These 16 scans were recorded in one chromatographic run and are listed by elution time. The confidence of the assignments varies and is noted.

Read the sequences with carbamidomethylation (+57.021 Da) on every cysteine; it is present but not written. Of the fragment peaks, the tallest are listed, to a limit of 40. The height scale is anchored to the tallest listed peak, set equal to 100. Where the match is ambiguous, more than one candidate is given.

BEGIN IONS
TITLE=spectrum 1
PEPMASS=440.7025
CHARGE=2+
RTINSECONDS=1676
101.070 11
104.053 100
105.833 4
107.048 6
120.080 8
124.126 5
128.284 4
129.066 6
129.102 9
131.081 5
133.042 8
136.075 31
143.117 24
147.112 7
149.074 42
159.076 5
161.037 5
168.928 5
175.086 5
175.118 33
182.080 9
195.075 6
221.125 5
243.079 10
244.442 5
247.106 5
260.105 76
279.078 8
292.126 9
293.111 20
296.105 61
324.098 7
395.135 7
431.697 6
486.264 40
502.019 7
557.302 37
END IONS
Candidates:
1. CYAPVDR	fair
Peak annotations:
| m/z | ion |
|---|---|
| 133.042 | a1 |
| 136.075 | imm(Y) |
| 175.118 | y1 |
| 296.105 | a2 |
| 324.098 | b2 |
| 395.135 | b3 |
| 431.697 | precursor-H2O++ |
| 486.264 | y4 |
| 557.302 | y5 |

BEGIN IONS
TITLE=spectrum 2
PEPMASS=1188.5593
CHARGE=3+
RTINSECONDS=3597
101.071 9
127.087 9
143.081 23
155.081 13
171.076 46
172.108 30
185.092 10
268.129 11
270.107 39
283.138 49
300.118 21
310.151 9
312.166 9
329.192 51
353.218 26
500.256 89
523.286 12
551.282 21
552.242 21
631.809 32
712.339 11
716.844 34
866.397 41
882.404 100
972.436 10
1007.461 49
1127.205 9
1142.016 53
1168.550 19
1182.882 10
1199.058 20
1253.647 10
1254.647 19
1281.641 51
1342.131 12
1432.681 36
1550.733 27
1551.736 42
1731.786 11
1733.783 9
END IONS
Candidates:
1. GEP[Oxidation]GRP[Oxidation]ASSTPVLPGDPGQP[Oxidation]GEP[Oxidation]GPP[Oxidation]GLP[Oxidation]GPDGNPGR	speculative
Peak annotations:
| m/z | ion |
|---|---|
| 101.071 | imm(Q) |
| 127.087 | internal-PG-CO |
| 143.081 | internal-P[Oxidation]G-CO |
| 155.081 | internal-PG |
| 171.076 | internal-P[Oxidation]G |
| 185.092 | internal-P[Oxidation]A |
| 268.129 | internal-P[Oxidation]GP |
| 270.107 | internal-PGD |
| 283.138 | internal-PGQ |
| 300.118 | b3 |
| 312.166 | y3-NH3 |
| 329.192 | y3 |
| 500.256 | y5 |
| 551.282 | internal-P[Oxidation]GPP[Oxidation]GL |
| 552.242 | internal-PGDPGQ |
| 631.809 | y13++ |
| 712.339 | y7 |
| 716.844 | y15++ |
| 866.397 | y18++ |
| 882.404 | y9 |
| 972.436 | b10 |
| 1007.461 | y21++ |
| 1142.016 | y24++ |
| 1168.550 | b12 |
| 1182.882 | precursor-NH3+++ |
| 1253.647 | a13 |
| 1281.641 | b13 |
| 1432.681 | y15 |
| 1550.733 | b16 |
| 1551.736 | b16 isotope |
| 1731.786 | y18 |

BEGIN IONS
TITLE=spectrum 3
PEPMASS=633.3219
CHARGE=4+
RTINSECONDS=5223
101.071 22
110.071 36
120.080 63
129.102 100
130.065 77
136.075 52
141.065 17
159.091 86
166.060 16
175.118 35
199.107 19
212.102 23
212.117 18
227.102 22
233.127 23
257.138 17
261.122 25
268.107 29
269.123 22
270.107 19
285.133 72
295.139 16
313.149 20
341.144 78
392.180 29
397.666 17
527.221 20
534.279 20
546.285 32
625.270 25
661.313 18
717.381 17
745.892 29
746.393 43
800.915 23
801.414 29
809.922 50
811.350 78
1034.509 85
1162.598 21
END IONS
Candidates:
1. FHPENWVQGTAVKPYIDELER via the M+2 peak	firm
Peak annotations:
| m/z | ion |
|---|---|
| 101.071 | imm(Q) |
| 110.071 | imm(H) |
| 120.080 | imm(F) |
| 136.075 | imm(Y) |
| 159.091 | imm(W) |
| 175.118 | y1 |
| 199.107 | internal-PE-CO |
| 227.102 | internal-PE |
| 233.127 | internal-PY-CO |
| 257.138 | a2 |
| 261.122 | internal-PY |
| 285.133 | b2 |
| 341.144 | internal-PEN |
| 392.180 | internal-YID |
| 397.666 | b6-NH3++ |
| 527.221 | internal-PENW |
| 546.285 | y4 |
| 625.270 | b5 |
| 661.313 | y5 |
| 717.381 | y12++ |
| 745.892 | y13++ |
| 746.393 | y13++ isotope |
| 800.915 | y14-H2O++ |
| 801.414 | y14-NH3++ |
| 809.922 | y14++ |
| 811.350 | b6 |
| 1034.509 | y8 |
| 1162.598 | y9 |

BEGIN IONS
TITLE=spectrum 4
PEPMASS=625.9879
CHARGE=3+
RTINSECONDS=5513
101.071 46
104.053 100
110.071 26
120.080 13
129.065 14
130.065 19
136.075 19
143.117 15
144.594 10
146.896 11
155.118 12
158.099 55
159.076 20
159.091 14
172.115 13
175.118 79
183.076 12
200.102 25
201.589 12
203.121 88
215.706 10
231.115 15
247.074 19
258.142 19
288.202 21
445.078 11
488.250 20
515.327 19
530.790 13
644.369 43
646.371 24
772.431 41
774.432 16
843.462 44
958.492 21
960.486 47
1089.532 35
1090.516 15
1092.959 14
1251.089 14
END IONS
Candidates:
1. MVSGIAQVMDAQEQVLR via the M+1 peak	firm
Peak annotations:
| m/z | ion |
|---|---|
| 101.071 | imm(Q) |
| 104.053 | imm(M) |
| 175.118 | y1 |
| 200.102 | internal-AQ |
| 203.121 | a2 |
| 231.115 | b2 |
| 247.074 | internal-MD |
| 258.142 | internal-SGI |
| 288.202 | y2 |
| 488.250 | b5 |
| 515.327 | y4 |
| 644.369 | y5 |
| 772.431 | y6 |
| 843.462 | y7 |
| 958.492 | y8 |
| 1089.532 | y9 |

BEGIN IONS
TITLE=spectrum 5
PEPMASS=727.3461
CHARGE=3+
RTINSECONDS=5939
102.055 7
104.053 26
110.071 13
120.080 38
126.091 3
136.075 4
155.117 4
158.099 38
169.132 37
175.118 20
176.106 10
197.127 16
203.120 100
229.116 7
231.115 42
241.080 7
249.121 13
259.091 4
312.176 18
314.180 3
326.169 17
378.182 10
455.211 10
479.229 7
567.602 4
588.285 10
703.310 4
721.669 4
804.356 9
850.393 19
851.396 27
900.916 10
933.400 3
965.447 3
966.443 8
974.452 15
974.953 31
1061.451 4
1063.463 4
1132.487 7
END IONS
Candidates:
1. MVFTPVEELAQETDFEHR via the M+2 peak	firm
Peak annotations:
| m/z | ion |
|---|---|
| 102.055 | imm(E) |
| 104.053 | imm(M) |
| 110.071 | imm(H) |
| 120.080 | imm(F) |
| 169.132 | internal-PV-CO |
| 175.118 | y1 |
| 197.127 | internal-PV |
| 203.120 | a2 |
| 229.116 | internal-VE |
| 231.115 | b2 |
| 241.080 | internal-EE-H2O |
| 249.121 | internal-FT |
| 259.091 | internal-EE |
| 312.176 | y2 |
| 326.169 | internal-PVE |
| 378.182 | b3 |
| 455.211 | internal-PVEE |
| 479.229 | b4 |
| 588.285 | y4 |
| 703.310 | y5 |
| 804.356 | y6 |
| 850.393 | y14++ |
| 900.916 | y15++ |
| 933.400 | y7 |
| 965.447 | y16-H2O++ |
| 974.452 | y16++ |
| 974.953 | y16++ isotope |
| 1061.451 | y8 |
| 1132.487 | y9 |

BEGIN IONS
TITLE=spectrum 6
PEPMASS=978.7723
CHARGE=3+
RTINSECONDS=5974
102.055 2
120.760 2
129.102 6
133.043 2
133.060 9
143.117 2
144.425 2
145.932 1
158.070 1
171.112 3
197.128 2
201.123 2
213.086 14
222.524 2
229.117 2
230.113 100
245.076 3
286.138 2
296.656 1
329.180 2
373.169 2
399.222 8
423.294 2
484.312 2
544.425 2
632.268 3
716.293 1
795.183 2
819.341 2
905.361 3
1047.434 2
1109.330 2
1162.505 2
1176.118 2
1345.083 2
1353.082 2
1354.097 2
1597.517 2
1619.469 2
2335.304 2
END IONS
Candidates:
1. LGLDITEDEEDEAIASVSGEKDECVPN	tentative
Peak annotations:
| m/z | ion |
|---|---|
| 102.055 | imm(E) |
| 133.043 | imm(C(cam)) |
| 133.060 | y1 |
| 143.117 | a2 |
| 171.112 | b2 |
| 197.128 | internal-VP |
| 201.123 | internal-LD-CO |
| 213.086 | y2-NH3 |
| 229.117 | internal-LD |
| 230.113 | y2 |
| 245.076 | internal-ED |
| 286.138 | internal-GLD |
| 329.180 | y3 |
| 373.169 | internal-EKD |
| 399.222 | b4 |
| 1047.434 | y9 |

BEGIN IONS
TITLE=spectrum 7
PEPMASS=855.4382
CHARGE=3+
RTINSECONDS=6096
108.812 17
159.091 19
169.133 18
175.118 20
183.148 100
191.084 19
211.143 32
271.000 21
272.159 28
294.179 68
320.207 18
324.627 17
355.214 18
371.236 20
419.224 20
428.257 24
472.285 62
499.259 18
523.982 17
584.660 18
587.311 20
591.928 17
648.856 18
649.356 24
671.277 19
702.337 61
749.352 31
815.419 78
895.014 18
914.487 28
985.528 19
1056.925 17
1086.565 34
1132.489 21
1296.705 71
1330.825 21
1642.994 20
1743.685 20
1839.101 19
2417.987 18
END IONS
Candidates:
1. SMGSTATAISSSSVPLTAVIDDTPVR via the M+1 peak	good
Peak annotations:
| m/z | ion |
|---|---|
| 175.118 | y1 |
| 191.084 | a2 |
| 272.159 | internal-AIS |
| 371.236 | y3 |
| 472.285 | y4 |
| 587.311 | y5 |
| 648.856 | y12++ |
| 649.356 | y12++ isotope |
| 702.337 | y6 |
| 815.419 | y7 |
| 914.487 | y8 |
| 985.528 | y9 |
| 1086.565 | y10 |
| 1296.705 | y12 |

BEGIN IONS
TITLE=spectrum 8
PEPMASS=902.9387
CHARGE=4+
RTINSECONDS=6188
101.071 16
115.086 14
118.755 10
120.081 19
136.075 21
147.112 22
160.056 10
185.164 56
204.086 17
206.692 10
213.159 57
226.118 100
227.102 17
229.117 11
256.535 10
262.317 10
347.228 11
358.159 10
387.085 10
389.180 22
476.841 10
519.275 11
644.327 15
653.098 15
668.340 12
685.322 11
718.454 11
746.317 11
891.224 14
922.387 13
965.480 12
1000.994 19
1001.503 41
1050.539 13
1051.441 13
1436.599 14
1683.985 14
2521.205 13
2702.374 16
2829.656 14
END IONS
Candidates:
1. LVVEPDPDKNHIAPEFQAVIEDVECNEGDTVK via the M+2 peak	good
Peak annotations:
| m/z | ion |
|---|---|
| 101.071 | imm(Q) |
| 120.081 | imm(F) |
| 147.112 | y1 |
| 185.164 | a2 |
| 213.159 | b2 |
| 347.228 | y3 |
| 358.159 | internal-IED |
| 519.275 | y5 |
| 922.387 | y8 |
| 965.480 | b17++ |
| 1000.994 | b18++ |
| 1001.503 | b18++ isotope |
| 1050.539 | b19++ |
| 1051.441 | y9 |

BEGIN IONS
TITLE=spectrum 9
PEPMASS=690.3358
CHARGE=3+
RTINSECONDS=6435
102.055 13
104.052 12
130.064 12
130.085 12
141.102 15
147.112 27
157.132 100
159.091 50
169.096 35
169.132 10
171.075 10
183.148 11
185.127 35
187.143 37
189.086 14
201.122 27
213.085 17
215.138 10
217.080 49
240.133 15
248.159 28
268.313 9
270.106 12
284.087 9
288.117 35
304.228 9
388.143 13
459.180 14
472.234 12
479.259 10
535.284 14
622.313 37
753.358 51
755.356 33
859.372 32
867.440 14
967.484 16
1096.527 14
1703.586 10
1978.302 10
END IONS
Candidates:
1. ALSEASGQDIETLMSTWTK via the M+1 peak	firm
Peak annotations:
| m/z | ion |
|---|---|
| 102.055 | imm(E) |
| 104.052 | imm(M) |
| 130.085 | y1-NH3 |
| 147.112 | y1 |
| 157.132 | a2 |
| 159.091 | imm(W) |
| 171.075 | internal-ST-H2O |
| 185.127 | b2 |
| 187.143 | internal-TL-CO |
| 189.086 | internal-ST |
| 201.122 | internal-LS |
| 215.138 | internal-TL |
| 217.080 | internal-SE |
| 248.159 | y2 |
| 270.106 | internal-SEA-H2O |
| 288.117 | internal-SEA |
| 388.143 | internal-SGQD |
| 472.234 | b5 |
| 535.284 | y4 |
| 622.313 | y5 |
| 753.358 | y6 |
| 755.356 | y13++ |
| 859.372 | b9 |
| 967.484 | y8 |
| 1096.527 | y9 |

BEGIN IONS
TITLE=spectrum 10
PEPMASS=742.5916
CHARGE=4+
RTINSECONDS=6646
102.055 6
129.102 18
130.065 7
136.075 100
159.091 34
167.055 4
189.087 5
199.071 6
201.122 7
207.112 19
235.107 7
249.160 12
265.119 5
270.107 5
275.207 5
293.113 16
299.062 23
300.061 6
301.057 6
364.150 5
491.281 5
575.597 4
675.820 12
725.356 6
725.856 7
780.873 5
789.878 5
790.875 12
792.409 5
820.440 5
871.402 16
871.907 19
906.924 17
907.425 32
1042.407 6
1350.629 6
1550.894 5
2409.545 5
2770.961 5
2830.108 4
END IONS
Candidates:
1. IYN[Deamidated]GYEDWIAYEVSENAESLESEKK	good
Peak annotations:
| m/z | ion |
|---|---|
| 102.055 | imm(E) |
| 129.102 | y1-H2O |
| 136.075 | imm(Y) |
| 159.091 | imm(W) |
| 201.122 | internal-SL |
| 207.112 | internal-AY-CO |
| 235.107 | internal-AY |
| 249.160 | a2 |
| 265.119 | internal-YE-CO |
| 275.207 | y2 |
| 293.113 | internal-YE |
| 364.150 | internal-AYE |
| 491.281 | y4 |
| 675.820 | y12++ |
| 725.356 | y13++ |
| 725.856 | y13++ isotope |
| 780.873 | y14-H2O++ |
| 789.878 | y14++ |
| 820.440 | y7 |
| 871.402 | y15++ |
| 871.907 | y15++ isotope |
| 906.924 | y16++ |
| 907.425 | y16++ isotope |
| 1042.407 | b8 |
| 1350.629 | y12 |

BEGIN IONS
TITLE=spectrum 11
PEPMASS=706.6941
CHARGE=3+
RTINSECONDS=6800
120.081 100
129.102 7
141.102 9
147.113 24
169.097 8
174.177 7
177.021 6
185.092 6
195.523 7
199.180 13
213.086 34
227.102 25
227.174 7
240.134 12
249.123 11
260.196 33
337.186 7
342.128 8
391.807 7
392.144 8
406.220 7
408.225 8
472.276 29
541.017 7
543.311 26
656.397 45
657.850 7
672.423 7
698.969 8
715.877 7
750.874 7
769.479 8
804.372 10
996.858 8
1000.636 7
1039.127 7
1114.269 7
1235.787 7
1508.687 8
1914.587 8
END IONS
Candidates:
1. IIFEDADPEN[Deamidated]GFILAPDLK	good
Peak annotations:
| m/z | ion |
|---|---|
| 120.081 | imm(F) |
| 129.102 | y1-H2O |
| 141.102 | internal-AP-CO |
| 147.113 | y1 |
| 169.097 | internal-AP |
| 185.092 | internal-DP-CO |
| 199.180 | a2 |
| 213.086 | internal-DP |
| 227.102 | internal-PE |
| 227.174 | b2 |
| 260.196 | y2 |
| 342.128 | internal-DPE |
| 392.144 | internal-FED |
| 472.276 | y4 |
| 543.311 | y5 |
| 656.397 | y6 |
| 657.850 | y12++ |
| 750.874 | y14++ |
| 769.479 | y7 |
| 804.372 | b7 |

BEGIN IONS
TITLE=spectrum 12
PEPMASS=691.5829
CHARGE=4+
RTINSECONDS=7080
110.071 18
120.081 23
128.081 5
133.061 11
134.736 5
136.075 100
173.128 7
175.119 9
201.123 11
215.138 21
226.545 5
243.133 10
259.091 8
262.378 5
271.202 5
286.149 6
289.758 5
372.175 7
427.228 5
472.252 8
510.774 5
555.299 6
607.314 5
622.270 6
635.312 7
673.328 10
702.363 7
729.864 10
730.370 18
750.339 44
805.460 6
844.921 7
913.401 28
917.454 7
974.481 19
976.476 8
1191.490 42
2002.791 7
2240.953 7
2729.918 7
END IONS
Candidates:
1. RESVYDYYDILEEIGSGAFGSVHR via the M+1 peak	firm
Peak annotations:
| m/z | ion |
|---|---|
| 110.071 | imm(H) |
| 120.081 | imm(F) |
| 136.075 | imm(Y) |
| 175.119 | y1 |
| 215.138 | internal-LE-CO |
| 243.133 | internal-LE |
| 259.091 | internal-EE |
| 286.149 | b2 |
| 372.175 | internal-LEE |
| 472.252 | b4 |
| 555.299 | y5 |
| 607.314 | a5 |
| 635.312 | b5 |
| 673.328 | y13++ |
| 702.363 | y6 |
| 729.864 | y14++ |
| 730.370 | y14++ isotope |
| 750.339 | b6 |
| 913.401 | b7 |
| 917.454 | y9 |
| 974.481 | y10 |
| 1191.490 | b9 |

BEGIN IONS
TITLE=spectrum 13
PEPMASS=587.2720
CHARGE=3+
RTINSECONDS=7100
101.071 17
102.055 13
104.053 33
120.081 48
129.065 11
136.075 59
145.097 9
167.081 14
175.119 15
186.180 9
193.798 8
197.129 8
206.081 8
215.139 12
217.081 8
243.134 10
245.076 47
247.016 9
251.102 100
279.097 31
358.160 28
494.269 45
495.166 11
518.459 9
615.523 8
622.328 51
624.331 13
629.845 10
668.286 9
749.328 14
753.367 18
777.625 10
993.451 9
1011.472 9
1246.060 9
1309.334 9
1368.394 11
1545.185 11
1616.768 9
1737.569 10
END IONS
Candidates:
1. DYDELLEQMQTAFR via the M+1 peak	good
Peak annotations:
| m/z | ion |
|---|---|
| 101.071 | imm(Q) |
| 102.055 | imm(E) |
| 104.053 | imm(M) |
| 120.081 | imm(F) |
| 136.075 | imm(Y) |
| 175.119 | y1 |
| 215.139 | internal-EL-CO |
| 217.081 | internal-DE-CO |
| 243.134 | internal-EL |
| 245.076 | internal-DE |
| 251.102 | a2 |
| 279.097 | b2 |
| 358.160 | internal-DEL |
| 494.269 | y4 |
| 622.328 | y5 |
| 749.328 | b6 |
| 753.367 | y6 |

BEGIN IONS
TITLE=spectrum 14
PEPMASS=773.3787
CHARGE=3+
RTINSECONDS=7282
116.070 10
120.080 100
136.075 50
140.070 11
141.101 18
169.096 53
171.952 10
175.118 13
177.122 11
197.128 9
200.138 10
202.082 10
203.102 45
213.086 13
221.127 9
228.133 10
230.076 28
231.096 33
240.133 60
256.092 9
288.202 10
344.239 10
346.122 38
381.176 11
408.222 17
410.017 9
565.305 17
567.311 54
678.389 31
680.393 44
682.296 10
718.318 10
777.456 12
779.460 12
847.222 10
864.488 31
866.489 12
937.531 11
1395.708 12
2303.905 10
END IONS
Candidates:
1. TEDMSNLTFLNDASVLYNLR via the M+2 peak	good
Peak annotations:
| m/z | ion |
|---|---|
| 120.080 | imm(F) |
| 136.075 | imm(Y) |
| 175.118 | y1 |
| 200.138 | internal-NL-CO |
| 202.082 | internal-SN |
| 203.102 | a2 |
| 213.086 | b2-H2O |
| 228.133 | internal-NL |
| 230.076 | internal-ND |
| 231.096 | b2 |
| 288.202 | y2 |
| 346.122 | b3 |
| 565.305 | y4 |
| 678.389 | y5 |
| 777.456 | y6 |
| 864.488 | y7 |

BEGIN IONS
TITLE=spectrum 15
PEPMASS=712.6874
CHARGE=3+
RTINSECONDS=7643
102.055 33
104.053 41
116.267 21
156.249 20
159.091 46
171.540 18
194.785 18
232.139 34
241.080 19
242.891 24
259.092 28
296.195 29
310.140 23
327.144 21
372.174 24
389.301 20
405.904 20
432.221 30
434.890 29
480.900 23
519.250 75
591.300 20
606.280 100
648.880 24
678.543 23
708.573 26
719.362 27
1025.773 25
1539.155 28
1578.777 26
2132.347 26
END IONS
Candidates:
1. VTLWNLTQAMEEISSAEGR via the M+1 peak	good
Peak annotations:
| m/z | ion |
|---|---|
| 102.055 | imm(E) |
| 104.053 | imm(M) |
| 159.091 | imm(W) |
| 232.139 | y2 |
| 241.080 | internal-EE-H2O |
| 259.092 | internal-EE |
| 296.195 | b3-H2O |
| 372.174 | internal-EEI |
| 432.221 | y4 |
| 519.250 | y5 |
| 606.280 | y6 |
| 719.362 | y7 |

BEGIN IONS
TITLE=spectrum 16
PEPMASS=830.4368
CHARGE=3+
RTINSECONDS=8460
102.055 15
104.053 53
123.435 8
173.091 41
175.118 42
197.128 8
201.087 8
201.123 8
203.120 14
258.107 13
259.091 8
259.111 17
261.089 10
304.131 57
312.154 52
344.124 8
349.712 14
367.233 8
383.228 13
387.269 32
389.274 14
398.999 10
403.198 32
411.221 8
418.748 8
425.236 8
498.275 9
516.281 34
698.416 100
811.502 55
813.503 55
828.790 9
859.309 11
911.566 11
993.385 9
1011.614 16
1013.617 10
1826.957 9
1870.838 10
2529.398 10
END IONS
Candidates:
1. TAMVILAEGAEEMETVIPVDVLR via the M+3 peak	good
Peak annotations:
| m/z | ion |
|---|---|
| 102.055 | imm(E) |
| 104.053 | imm(M) |
| 173.091 | b2 |
| 175.118 | y1 |
| 197.128 | internal-PV |
| 201.087 | internal-AE |
| 201.123 | internal-TV |
| 258.107 | internal-AEG |
| 259.091 | internal-EE |
| 261.089 | internal-EM |
| 304.131 | b3 |
| 312.154 | internal-PVD |
| 349.712 | y6++ |
| 387.269 | y3 |
| 403.198 | b4 |
| 411.221 | internal-PVDV |
| 425.236 | internal-IPVD |
| 498.275 | b5-H2O |
| 516.281 | b5 |
| 698.416 | y6 |
| 811.502 | y7 |
| 1011.614 | y9 |

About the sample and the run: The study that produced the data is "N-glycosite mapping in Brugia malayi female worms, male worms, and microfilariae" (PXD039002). Taxon: Brugia malayi. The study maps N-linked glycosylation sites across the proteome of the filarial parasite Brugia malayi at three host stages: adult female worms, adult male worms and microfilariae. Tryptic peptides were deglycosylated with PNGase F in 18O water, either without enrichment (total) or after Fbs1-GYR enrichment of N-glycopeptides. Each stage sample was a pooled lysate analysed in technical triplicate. Conditions of this sample: material: whole worms; time: adult female; treatment: PNGase F deglycosylation in 18O water; extract: total tryptic peptides (no enrichment). Cleavage enzyme: trypsin. Note that the data were acquired on Q Exactive with HCD fragmentation.